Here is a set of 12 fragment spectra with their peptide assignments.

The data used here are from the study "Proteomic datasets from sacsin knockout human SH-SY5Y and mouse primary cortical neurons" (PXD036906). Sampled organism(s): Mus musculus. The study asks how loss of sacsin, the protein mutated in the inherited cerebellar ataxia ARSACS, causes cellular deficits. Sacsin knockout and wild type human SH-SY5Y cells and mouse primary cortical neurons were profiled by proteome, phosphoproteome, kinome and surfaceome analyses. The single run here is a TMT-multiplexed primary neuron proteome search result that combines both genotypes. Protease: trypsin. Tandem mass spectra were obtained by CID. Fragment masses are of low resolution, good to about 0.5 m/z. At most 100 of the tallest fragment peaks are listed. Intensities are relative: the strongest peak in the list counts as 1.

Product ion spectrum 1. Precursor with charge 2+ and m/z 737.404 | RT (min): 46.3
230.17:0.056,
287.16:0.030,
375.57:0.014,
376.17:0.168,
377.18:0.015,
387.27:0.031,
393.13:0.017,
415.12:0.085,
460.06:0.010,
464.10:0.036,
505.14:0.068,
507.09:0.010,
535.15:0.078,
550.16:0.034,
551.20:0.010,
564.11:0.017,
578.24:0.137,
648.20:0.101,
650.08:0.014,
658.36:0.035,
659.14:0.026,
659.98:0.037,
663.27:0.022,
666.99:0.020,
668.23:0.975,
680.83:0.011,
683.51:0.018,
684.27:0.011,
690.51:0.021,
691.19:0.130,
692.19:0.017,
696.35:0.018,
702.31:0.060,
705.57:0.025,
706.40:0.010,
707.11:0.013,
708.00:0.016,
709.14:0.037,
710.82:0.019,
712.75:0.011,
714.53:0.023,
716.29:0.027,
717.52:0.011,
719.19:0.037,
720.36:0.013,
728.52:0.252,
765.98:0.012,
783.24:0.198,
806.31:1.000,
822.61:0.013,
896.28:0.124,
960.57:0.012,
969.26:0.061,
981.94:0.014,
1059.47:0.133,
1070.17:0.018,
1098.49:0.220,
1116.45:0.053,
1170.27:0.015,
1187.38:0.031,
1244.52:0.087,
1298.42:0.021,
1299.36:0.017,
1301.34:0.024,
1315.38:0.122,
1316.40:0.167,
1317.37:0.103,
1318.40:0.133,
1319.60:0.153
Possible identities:
1) (+229.16)-GQYLDYEK(+229.16), probability 0.99
Molecular formula: C62[13C]8H106N12[15N]2O20; Calculated mass: 1472.7917 Da; Explained intensity: 67%; Bonds covered: 7 of 7; Taxon: Mus musculus
Assignments: {"b1+": 287.16, "y1+": 376.17, "y1+ M+1": 377.18, "a2+": 387.27, "b2+": 415.12, "y2+": 505.14, "a3+": 550.16, "b3+": 578.24, "a4+": 663.27, "y3+": 668.23, "b4+": 691.19, "b4+ M+1": 692.19, "precursor-H2O++": 728.52, "y4+": 783.24, "b5+": 806.31, "y5+": 896.28, "b6+": 969.26, "y6+": 1059.47, "b7+": 1098.49, "y7+": 1187.38}

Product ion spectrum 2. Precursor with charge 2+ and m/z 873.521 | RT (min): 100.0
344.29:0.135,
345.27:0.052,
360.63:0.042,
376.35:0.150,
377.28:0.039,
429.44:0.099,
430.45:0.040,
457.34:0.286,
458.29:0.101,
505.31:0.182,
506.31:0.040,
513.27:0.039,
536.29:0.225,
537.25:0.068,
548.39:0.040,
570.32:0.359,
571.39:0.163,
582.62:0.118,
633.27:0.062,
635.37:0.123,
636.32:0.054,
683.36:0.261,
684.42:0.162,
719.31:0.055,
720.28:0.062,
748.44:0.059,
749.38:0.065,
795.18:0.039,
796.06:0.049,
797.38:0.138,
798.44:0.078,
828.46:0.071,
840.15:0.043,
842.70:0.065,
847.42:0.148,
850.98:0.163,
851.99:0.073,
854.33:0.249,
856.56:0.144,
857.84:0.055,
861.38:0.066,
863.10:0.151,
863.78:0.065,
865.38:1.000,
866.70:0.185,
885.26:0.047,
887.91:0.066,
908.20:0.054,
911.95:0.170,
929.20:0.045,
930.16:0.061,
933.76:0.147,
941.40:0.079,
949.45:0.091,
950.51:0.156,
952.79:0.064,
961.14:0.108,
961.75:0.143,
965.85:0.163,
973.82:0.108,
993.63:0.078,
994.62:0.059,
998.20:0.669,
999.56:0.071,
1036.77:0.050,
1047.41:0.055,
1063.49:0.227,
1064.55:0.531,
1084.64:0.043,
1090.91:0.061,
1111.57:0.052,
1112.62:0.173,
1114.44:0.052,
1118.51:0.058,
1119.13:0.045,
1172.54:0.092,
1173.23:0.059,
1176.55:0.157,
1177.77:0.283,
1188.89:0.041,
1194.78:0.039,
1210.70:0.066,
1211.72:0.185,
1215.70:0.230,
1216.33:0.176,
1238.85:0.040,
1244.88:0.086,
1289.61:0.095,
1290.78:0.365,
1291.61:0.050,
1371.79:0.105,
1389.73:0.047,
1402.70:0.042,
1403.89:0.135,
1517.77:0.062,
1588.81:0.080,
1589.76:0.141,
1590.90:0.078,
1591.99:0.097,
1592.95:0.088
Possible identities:
1) (+229.16)-NILINSNLVC(+57.02)K(+229.16), probability 0.99
Molecular formula: C71[13C]8H138N18[15N]2O21S; Calculated mass: 1745.0275 Da; Explained intensity: 32%; Bonds covered: 9 of 10
Assignments: {"b1+": 344.29, "y1+": 376.35, "y1+ M+1": 377.28, "b2+": 457.34, "b2+ M+1": 458.29, "y2+": 536.29, "y2+ M+1": 537.25, "b3+": 570.32, "b3+ M+1": 571.39, "y3+": 635.37, "y3+ M+1": 636.32, "b4+": 683.36, "y4+": 748.44, "b5+": 797.38, "b5+ M+1": 798.44, "precursor-NH3++": 865.38, "y6+": 949.45, "y7+": 1063.49, "b8+": 1111.57, "y8+": 1176.55, "b9+": 1210.70, "y9+": 1289.61, "y10+": 1402.70}

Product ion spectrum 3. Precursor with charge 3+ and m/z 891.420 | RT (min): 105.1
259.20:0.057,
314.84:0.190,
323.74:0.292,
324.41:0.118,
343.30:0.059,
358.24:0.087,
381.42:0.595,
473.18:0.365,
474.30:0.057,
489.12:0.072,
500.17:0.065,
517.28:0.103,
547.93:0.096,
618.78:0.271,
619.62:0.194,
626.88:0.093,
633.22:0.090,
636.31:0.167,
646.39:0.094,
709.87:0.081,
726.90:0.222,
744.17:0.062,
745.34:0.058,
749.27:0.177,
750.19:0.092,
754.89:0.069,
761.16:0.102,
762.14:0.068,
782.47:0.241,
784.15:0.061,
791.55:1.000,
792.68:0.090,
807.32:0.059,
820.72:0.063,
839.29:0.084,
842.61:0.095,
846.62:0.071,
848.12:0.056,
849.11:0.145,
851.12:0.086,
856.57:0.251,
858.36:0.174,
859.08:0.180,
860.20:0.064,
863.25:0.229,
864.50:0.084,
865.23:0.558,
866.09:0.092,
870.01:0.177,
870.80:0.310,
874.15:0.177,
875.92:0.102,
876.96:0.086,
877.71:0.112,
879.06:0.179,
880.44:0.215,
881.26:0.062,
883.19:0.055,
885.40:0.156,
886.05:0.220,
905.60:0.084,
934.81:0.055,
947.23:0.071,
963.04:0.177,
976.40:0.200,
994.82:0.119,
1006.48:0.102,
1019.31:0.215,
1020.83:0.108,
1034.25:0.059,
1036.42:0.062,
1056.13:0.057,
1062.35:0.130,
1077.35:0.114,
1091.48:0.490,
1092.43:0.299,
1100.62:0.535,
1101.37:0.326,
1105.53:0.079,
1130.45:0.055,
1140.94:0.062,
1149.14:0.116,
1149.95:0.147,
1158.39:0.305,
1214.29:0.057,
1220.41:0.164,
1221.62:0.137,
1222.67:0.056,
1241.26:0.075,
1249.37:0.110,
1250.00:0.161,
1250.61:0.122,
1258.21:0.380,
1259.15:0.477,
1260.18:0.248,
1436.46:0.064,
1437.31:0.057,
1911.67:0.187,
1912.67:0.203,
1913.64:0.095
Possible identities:
1) (+229.16)-QDYINLDESEAAAFDDEWRR, probability 0.99
Molecular formula: C113[13C]4H171N30[15N]O41; Calculated mass: 2671.2353 Da; Explained intensity: 50%; Bonds covered: 14 of 19; Taxon: Mus musculus
Assignments: {"y3++": 259.20, "y4++": 323.74, "b1+": 358.24, "y5++": 381.42, "b2+": 473.18, "b2+ M+1": 474.30, "y3-NH3+": 500.17, "y3+": 517.28, "y8++": 547.93, "y10++": 618.78, "b3+": 636.31, "y4+": 646.39, "b10-H2O++": 709.87, "y12++": 726.90, "y5-NH3+": 744.17, "b4+": 749.27, "b4+ M+1": 750.19, "y5+": 761.16, "y13-H2O++": 782.47, "y13++": 791.55, "y14++": 849.11, "y6-H2O+": 858.36, "b5+": 863.25, "precursor-H2O+++": 885.40, "y15++": 905.60, "b6+": 976.40, "y17++": 1019.31, "y8-NH3+": 1077.35, "b7+": 1091.48, "b7+ M+1": 1092.43, "y18++": 1100.62, "y19-H2O++": 1149.14, "y19++": 1158.39, "b8+": 1220.41, "b19++": 1250.00, "b10+": 1436.46, "b10+ M+1": 1437.31, "b15+": 1911.67, "b15+ M+1": 1912.67}

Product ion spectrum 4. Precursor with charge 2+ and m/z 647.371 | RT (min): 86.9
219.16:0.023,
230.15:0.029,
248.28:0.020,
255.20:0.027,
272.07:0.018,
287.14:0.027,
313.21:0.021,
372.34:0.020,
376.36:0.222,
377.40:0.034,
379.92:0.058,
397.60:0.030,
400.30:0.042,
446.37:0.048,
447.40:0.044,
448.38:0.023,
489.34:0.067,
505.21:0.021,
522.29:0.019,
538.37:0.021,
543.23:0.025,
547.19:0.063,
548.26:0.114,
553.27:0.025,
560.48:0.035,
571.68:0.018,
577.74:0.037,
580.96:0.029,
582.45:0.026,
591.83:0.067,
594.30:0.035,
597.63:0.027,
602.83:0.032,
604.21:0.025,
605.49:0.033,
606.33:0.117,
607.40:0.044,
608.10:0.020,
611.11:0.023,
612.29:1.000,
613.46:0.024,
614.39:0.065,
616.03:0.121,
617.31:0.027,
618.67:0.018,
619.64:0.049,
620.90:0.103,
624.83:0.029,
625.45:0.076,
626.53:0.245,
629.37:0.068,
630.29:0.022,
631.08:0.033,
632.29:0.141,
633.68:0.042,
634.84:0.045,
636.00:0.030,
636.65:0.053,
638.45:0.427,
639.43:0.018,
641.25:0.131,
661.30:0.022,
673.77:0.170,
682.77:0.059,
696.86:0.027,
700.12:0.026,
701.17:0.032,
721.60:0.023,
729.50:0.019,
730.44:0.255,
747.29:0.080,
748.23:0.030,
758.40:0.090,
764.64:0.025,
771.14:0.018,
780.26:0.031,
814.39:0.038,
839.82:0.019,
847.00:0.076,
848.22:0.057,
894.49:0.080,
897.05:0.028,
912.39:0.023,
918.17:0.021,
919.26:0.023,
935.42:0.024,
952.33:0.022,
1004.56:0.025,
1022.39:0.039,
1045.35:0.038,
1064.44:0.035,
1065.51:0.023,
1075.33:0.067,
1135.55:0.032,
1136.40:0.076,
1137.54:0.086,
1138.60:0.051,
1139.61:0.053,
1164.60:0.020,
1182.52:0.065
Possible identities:
1) (+229.16)-GLFSLTSSPR, probability 0.99
Molecular formula: C55[13C]4H97N14[15N]O17; Calculated mass: 1292.7291 Da; Explained intensity: 17%; Bonds covered: 4 of 9; Taxon: Mus musculus
Assignments: {"y2+": 272.07, "b1+": 287.14, "b2+": 400.30, "a4+": 606.33, "precursor-H2O++": 638.45, "y7-NH3+ or b5-NH3+": 730.44, "y8+": 894.49, "b7+": 935.42, "b8-H2O+": 1004.56, "b8+": 1022.39}

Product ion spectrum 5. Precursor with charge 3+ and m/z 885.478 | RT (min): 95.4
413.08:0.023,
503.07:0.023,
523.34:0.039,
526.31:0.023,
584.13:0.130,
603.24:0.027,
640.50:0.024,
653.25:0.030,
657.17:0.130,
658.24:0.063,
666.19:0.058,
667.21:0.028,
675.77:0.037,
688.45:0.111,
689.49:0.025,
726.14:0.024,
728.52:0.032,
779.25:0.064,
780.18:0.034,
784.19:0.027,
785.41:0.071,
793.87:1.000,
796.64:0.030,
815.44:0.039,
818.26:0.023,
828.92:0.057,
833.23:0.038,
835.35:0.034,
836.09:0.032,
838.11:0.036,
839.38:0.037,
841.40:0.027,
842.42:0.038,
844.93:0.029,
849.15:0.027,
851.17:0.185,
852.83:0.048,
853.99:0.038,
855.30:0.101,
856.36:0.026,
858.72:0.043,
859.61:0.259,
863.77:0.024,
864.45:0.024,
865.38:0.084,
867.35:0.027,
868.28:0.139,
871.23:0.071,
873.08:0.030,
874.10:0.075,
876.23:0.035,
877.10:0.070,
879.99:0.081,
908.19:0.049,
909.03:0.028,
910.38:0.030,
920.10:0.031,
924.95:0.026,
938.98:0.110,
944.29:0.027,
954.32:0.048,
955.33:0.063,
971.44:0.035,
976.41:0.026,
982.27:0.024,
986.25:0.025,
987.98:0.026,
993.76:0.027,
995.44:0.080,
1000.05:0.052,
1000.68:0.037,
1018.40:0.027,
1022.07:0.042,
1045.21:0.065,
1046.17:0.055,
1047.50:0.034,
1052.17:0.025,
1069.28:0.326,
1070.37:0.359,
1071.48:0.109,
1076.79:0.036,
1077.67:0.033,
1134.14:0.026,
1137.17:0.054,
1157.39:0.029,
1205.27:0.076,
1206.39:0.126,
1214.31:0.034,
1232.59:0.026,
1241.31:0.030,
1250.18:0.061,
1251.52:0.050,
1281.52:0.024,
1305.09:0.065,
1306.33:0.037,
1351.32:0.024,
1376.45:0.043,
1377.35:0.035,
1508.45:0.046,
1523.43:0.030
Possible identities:
1) (+229.16)-LSNLPTVDPIAVC(+57.02)HELYNTIR, probability 0.99
Molecular formula: C115[13C]4H193N30[15N]O35S; Calculated mass: 2653.4101 Da; Explained intensity: 41%; Bonds covered: 11 of 20; Taxon: Mus musculus
Assignments: {"y4+": 503.07, "b9++": 584.13, "b4+": 657.17, "b4+ M+1": 658.24, "y5+": 666.19, "y5+ M+1": 667.21, "y11++": 688.45, "y6+": 779.25, "y6+ M+1": 780.18, "y13++": 793.87, "y14++": 851.17, "b6+": 855.30, "b6+ M+1": 856.36, "b14-NH3++ or b14-H2O++": 865.38, "y7+": 908.19, "y7+ M+1": 909.03, "b15++": 938.98, "b7+": 954.32, "b8+": 1069.28, "y9+": 1205.27}

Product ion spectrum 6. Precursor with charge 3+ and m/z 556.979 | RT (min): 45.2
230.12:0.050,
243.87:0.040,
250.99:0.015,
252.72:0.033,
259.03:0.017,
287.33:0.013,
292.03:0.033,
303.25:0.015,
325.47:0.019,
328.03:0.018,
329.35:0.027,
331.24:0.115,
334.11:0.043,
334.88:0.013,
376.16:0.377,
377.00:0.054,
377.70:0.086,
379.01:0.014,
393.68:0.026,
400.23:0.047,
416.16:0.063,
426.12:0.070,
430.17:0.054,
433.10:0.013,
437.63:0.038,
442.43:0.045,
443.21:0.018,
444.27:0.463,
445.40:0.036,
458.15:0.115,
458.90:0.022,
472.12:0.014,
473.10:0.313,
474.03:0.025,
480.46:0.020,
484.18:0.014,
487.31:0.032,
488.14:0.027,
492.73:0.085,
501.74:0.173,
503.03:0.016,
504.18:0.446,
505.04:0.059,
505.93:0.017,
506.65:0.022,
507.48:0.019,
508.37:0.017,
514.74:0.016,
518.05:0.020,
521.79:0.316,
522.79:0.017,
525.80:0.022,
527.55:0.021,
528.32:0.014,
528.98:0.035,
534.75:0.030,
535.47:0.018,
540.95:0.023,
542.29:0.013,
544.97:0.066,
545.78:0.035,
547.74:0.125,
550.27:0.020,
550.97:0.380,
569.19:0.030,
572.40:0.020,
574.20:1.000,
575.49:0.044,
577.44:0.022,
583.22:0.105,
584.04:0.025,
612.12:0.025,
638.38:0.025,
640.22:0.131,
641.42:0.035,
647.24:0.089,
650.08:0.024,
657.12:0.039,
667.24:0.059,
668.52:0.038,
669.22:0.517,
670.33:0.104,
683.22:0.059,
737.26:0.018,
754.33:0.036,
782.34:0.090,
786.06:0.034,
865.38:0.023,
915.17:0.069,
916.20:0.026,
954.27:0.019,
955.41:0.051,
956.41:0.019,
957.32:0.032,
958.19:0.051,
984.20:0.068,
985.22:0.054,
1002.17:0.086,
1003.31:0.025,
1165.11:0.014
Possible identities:
1) (+229.16)-VSLQEESYQK(+229.16), probability 0.99
Molecular formula: C68[13C]8H123N15[15N]2O24; Calculated mass: 1667.9136 Da; Explained intensity: 44%; Bonds covered: 7 of 9; Taxon: Mus musculus
Assignments: {"y3++": 334.11, "y1+": 376.16, "y1+ M+1": 377.00, "y4++": 377.70, "b5++": 393.68, "b2+": 416.16, "b6++": 458.15, "b7-H2O++": 492.73, "b7++": 501.74, "y2+": 504.18, "y2+ M+1": 505.04, "y6++": 506.65, "precursor-H2O+++": 550.97, "b8-H2O++": 574.20, "b8++": 583.22, "b4-NH3+": 640.22, "b9++": 647.24, "y3+": 667.24, "y4+": 754.33}

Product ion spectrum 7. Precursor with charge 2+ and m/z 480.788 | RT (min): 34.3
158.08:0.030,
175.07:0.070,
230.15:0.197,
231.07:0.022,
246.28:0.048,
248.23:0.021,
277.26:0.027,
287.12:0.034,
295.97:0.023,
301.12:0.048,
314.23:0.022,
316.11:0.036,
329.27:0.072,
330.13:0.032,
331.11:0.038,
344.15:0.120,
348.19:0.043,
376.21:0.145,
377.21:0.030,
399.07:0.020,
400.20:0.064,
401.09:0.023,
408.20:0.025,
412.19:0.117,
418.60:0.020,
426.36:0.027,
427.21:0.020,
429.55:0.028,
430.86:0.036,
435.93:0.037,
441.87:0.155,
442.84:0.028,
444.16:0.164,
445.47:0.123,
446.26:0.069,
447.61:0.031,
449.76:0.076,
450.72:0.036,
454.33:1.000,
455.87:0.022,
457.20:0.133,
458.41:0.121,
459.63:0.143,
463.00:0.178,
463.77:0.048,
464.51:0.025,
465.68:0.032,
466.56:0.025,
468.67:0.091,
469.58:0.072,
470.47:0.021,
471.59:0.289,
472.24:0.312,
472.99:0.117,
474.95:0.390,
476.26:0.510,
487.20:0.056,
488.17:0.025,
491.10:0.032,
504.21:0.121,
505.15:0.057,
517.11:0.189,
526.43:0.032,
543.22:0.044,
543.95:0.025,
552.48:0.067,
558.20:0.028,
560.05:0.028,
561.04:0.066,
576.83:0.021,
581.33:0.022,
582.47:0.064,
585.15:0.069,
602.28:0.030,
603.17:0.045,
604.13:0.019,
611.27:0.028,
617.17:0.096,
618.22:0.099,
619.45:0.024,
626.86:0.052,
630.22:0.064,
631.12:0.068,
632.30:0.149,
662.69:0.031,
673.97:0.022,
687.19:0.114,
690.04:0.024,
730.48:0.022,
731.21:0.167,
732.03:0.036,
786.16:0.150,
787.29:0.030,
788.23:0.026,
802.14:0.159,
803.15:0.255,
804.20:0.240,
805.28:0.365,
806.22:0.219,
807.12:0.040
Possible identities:
1) (+229.16)-TGEIGVR, probability 0.85
Molecular formula: C38[13C]4H74N11[15N]O13; Calculated mass: 959.5603 Da; Explained intensity: 11%; Bonds covered: 3 of 6; Taxon: Mus musculus
Assignments: {"y1+": 175.07, "y4+": 444.16, "precursor-H2O++": 471.59, "b3+": 517.11, "b5+": 687.19, "b6+": 786.16, "b6+ M+1": 787.29}

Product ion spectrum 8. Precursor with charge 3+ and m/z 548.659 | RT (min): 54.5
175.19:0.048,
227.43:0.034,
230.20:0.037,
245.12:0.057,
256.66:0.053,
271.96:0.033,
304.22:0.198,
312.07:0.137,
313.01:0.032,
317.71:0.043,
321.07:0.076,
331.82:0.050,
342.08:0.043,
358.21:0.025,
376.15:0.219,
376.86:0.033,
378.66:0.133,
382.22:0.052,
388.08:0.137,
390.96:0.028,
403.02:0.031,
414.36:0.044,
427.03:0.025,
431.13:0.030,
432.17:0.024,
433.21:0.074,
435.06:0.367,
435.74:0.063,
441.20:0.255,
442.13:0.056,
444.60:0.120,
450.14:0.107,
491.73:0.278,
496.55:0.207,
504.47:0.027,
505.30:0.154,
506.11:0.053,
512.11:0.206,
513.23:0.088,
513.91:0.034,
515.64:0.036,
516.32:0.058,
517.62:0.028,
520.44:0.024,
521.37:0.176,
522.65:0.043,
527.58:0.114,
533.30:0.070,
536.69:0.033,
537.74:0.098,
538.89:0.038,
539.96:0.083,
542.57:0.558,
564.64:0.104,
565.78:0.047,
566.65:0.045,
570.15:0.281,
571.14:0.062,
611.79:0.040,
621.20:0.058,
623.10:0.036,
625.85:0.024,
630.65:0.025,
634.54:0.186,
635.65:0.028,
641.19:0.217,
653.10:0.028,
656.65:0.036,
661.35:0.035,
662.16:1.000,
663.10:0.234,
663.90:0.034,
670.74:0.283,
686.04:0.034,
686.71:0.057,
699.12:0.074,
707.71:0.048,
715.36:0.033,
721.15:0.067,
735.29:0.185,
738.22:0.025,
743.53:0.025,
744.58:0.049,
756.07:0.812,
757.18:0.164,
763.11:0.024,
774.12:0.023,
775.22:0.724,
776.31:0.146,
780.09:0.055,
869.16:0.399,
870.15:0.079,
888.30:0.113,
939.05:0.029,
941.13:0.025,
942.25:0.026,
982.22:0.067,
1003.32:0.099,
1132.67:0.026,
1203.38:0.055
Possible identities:
1) (+229.16)-QVIPLTEEEK(+229.16), probability 0.90
Molecular formula: C68[13C]8H128N14[15N]2O23; Calculated mass: 1642.9547 Da; Explained intensity: 9%; Bonds covered: 4 of 9; Taxon: Mus musculus
Assignments: {"y1+": 376.15, "b6++": 441.20, "y2+": 505.30, "y2+ M+1": 506.11, "y7++": 537.74, "b3+ or b8++": 570.15}

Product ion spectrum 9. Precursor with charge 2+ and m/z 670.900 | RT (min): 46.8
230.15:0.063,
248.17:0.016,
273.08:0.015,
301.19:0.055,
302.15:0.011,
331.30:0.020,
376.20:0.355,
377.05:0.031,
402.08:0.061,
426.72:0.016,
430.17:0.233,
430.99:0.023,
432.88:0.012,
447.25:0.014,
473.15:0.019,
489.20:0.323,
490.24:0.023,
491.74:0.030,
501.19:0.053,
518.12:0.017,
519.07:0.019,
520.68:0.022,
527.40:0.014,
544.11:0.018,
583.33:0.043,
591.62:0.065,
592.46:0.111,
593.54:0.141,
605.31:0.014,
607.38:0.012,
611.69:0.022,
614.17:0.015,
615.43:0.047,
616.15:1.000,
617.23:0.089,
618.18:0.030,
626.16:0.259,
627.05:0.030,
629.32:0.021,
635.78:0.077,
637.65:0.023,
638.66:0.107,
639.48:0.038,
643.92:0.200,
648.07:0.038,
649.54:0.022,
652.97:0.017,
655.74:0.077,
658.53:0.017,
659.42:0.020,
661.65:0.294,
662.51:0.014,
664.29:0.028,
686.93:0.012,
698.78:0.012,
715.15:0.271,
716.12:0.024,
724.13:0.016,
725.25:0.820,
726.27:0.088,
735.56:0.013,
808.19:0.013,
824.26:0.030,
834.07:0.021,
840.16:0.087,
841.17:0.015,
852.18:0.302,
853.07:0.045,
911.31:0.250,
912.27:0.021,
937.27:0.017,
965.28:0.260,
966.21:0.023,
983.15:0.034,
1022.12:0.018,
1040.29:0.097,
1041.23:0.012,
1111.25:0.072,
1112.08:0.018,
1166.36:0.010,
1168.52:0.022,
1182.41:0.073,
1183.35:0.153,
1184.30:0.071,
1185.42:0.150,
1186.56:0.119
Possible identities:
1) (+229.16)-AEADVHLK(+229.16), probability 0.99
Molecular formula: C54[13C]8H103N13[15N]2O17; Calculated mass: 1339.7865 Da; Explained intensity: 68%; Bonds covered: 7 of 7; Taxon: Mus musculus
Assignments: {"y1+": 376.20, "y1+ M+1": 377.05, "a2+": 402.08, "b2+": 430.17, "b2+ M+1": 430.99, "y2+": 489.20, "y2+ M+1": 490.24, "b3+": 501.19, "y7++": 520.68, "b4+": 616.15, "b4+ M+1": 617.23, "y3+": 626.16, "y3+ M+1": 627.05, "precursor-H2O++": 661.65, "b5+": 715.15, "b5+ M+1": 716.12, "y4+": 725.25, "y4+ M+1": 726.27, "a6+": 824.26, "y5+": 840.16, "y5+ M+1": 841.17, "b6+": 852.18, "b6+ M+1": 853.07, "y6+": 911.31, "y6+ M+1": 912.27, "b7+": 965.28, "b7+ M+1": 966.21, "y7+": 1040.29, "y7+ M+1": 1041.23}

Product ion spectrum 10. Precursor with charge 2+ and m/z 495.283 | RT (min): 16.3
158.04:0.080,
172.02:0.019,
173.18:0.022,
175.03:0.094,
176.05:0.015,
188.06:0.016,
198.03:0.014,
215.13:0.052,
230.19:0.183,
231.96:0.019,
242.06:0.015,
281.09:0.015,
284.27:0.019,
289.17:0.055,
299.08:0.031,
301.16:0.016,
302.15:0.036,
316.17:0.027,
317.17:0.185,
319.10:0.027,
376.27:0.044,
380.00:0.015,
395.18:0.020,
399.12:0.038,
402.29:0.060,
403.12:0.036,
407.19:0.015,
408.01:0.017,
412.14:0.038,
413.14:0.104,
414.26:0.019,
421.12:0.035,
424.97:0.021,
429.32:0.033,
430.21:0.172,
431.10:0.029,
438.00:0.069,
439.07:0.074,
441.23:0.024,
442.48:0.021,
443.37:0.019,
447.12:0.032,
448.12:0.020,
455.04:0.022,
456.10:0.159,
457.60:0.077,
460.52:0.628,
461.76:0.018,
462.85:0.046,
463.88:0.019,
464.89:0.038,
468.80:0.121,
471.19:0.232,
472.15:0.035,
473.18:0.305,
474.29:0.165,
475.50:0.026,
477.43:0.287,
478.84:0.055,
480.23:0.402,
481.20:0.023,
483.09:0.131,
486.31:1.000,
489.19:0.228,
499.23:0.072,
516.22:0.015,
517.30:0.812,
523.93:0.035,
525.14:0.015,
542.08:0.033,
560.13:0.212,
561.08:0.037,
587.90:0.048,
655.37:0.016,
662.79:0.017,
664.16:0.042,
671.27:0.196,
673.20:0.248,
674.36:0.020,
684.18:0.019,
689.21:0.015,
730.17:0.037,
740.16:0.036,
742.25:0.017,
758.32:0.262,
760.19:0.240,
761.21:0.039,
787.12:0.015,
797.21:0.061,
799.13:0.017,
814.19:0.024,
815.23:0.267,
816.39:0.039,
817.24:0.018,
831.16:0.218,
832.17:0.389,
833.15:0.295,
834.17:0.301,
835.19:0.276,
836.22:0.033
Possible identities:
1) (+229.16)-SLSPGSGR, probability 0.99
Molecular formula: C38[13C]4H73N12[15N]O14; Calculated mass: 988.5504 Da; Explained intensity: 45%; Bonds covered: 6 of 7
Assignments: {"y1-NH3+": 158.04, "y1+": 175.03, "a1+": 289.17, "b1+": 317.17, "y3+": 319.10, "a2+": 402.29, "b2-H2O+": 412.14, "b2+": 430.21, "b2+ M+1": 431.10, "y5-NH3+": 456.10, "y5+": 473.18, "precursor-H2O++": 486.31, "a3+": 489.19, "b3-H2O+": 499.23, "b3+": 517.30, "y6-H2O+": 542.08, "y6+": 560.13, "y6+ M+1": 561.08, "b5+": 671.27, "y7+": 673.20, "y7+ M+1": 674.36, "b6+": 758.32, "b7+": 815.23, "b7+ M+1": 816.39}

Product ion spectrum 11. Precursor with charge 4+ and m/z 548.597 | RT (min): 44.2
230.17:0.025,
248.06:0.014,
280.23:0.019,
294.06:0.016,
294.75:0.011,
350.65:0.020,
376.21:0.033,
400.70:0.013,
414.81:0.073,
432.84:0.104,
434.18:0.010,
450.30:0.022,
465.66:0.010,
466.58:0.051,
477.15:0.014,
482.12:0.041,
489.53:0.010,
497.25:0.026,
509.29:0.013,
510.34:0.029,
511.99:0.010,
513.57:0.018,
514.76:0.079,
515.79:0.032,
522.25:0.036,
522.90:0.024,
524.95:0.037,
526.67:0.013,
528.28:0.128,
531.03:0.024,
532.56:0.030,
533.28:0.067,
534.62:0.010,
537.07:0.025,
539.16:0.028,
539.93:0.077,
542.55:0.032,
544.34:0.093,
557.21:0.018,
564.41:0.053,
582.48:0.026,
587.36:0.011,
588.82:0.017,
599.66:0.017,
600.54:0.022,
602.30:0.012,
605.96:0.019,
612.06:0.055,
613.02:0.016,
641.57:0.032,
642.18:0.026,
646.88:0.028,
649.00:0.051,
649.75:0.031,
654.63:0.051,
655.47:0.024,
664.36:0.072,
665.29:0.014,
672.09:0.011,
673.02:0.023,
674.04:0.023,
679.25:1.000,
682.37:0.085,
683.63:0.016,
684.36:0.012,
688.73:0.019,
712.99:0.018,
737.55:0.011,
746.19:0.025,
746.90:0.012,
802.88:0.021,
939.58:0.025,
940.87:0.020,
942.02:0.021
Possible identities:
1) (+229.16)-K(+229.16)LQAEVAEMK(+229.16)K(+229.16), probability 0.99
Molecular formula: C87[13C]16H179N19[15N]4O25S; Calculated mass: 2190.3581 Da; Explained intensity: 15%; Bonds covered: 5 of 10; Taxon: Mus musculus
Assignments: {"y1+": 376.21, "y3++": 432.84, "precursor-H2O++++": 544.34, "b6++": 564.41, "y6++": 582.48, "y7++": 646.88, "b8++": 664.36, "y8++ or b2-H2O+": 682.37}

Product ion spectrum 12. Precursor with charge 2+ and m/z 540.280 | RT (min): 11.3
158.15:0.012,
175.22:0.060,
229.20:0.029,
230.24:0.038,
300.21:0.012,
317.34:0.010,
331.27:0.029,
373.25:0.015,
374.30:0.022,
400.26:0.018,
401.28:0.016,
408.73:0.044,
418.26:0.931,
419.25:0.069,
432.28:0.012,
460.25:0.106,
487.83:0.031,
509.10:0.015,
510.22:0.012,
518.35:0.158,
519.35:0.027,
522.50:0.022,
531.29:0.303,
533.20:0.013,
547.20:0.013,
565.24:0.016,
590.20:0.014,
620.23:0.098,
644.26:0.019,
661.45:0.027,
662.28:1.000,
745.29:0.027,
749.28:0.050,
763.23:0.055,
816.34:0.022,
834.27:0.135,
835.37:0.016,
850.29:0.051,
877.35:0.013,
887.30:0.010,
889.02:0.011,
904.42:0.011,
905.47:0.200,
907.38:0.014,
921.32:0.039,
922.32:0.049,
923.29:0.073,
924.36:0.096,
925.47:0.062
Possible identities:
1) (+229.16)-TESDTAAR, probability 0.99
Molecular formula: C40[13C]4H75N12[15N]O18; Calculated mass: 1078.5458 Da; Explained intensity: 76%; Bonds covered: 6 of 7; Taxon: Mus musculus
Assignments: {"y1+": 175.22, "y2-NH3+": 229.20, "b1+": 331.27, "y4+": 418.26, "y4+ M+1": 419.25, "b2+": 460.25, "precursor-H2O++": 531.29, "y6+": 620.23, "b4+": 662.28, "b5-H2O+": 745.29, "y7+": 749.28, "b5+": 763.23, "b6-H2O+": 816.34, "b6+": 834.27, "b6+ M+1": 835.37, "b7+": 905.47}